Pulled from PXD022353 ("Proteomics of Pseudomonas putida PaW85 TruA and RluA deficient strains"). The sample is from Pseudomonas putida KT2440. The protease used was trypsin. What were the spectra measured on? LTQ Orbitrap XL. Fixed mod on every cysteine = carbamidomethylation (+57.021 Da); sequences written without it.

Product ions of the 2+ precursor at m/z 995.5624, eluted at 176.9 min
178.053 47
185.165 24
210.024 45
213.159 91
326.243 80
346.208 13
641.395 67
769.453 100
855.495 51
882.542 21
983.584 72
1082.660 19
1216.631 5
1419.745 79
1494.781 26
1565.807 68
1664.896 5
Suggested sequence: VLLVAN[-17.0265]GEEVTIGAPVVAGAK (0.70)
Measured neutral mass: 1989.110 Da
Ions assigned:
178.053 47 none
185.165 24 a2
210.024 45 none
213.159 91 b2
326.243 80 b3
346.208 13 y4
641.395 67 y7
769.453 100 y9
855.495 51 none
882.542 21 y10
983.584 72 y11
1082.660 19 y12
1216.631 5 none
1419.745 79 none
1494.781 26 y16
1565.807 68 y17
1664.896 5 y18